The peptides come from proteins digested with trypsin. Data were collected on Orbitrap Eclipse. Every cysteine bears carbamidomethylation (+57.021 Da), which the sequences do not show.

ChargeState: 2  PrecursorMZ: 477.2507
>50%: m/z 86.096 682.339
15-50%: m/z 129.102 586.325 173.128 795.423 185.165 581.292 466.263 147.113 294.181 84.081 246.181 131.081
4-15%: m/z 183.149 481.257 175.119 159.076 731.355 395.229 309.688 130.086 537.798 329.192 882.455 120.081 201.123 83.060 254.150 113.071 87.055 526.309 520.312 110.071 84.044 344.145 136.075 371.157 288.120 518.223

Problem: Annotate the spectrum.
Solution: 84.081 [imm K-NH3]; 86.096 [imm L/I]; 120.081 [imm F]; 129.102 [y1-H2O]; 130.086 [y1-NH3]; 131.081 [a2]; 147.113 [y1]; 159.076 [b2]; 173.128 [internal SI-CO]; 201.123 [internal SI]; 254.150 [b3-H2O]; 288.120 [internal TDA]; 294.181 [y2]; 395.229 [y3]; 466.263 [y4]; 581.292 [y5]; 682.339 [y6]; 795.423 [y7]; 882.455 [y8]

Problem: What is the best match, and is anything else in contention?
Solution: ASITDATFK
Assignment confidence: confident
Competing matches: none